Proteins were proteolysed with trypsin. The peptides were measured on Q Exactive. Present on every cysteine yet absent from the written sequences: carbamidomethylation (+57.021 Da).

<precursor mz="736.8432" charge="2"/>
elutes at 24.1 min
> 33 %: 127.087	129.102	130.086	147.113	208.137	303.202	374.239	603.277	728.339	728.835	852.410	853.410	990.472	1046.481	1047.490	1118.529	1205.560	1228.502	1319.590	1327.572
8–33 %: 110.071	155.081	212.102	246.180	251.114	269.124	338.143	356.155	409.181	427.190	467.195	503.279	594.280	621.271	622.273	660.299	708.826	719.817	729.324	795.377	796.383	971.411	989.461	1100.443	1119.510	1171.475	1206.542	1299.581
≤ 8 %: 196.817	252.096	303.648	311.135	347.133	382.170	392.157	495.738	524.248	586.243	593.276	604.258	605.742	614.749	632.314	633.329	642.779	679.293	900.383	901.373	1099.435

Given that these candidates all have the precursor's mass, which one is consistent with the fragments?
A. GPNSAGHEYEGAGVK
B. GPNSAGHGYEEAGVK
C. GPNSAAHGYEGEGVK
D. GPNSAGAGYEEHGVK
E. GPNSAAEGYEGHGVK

Option: B; peptide: GPNSAGHGYEEAGVK. A count of matched b and y ions gives 14 for A, 17 for B, 8 for C, 9 for D and 8 for E.

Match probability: 0.99
Ions assigned:
ion	m/z
y1	147.113
y4	374.239
prec-NH3++ 13C	728.835
a2	127.087
prec-NH3++	728.339
y1-H2O	129.102
y8	852.410
y3	303.202
y10	1046.481
y1-NH3	130.086
b2	155.081
y9	989.461
y5	503.279
int. PN	212.102
b7	621.271
y12-NH3++	594.280
b4	356.155
y2	246.180
b5-H2O	409.181
b3	269.124
b5	427.190
b4-H2O	338.143
b3-H2O	251.114
y7	795.377
b6-NH3	467.195
imm. H	110.071
b7-NH3	604.258
y6	632.314
b7++	311.135
b11	1099.435
b13-NH3++	605.742
b3-NH3	252.096
a7	593.276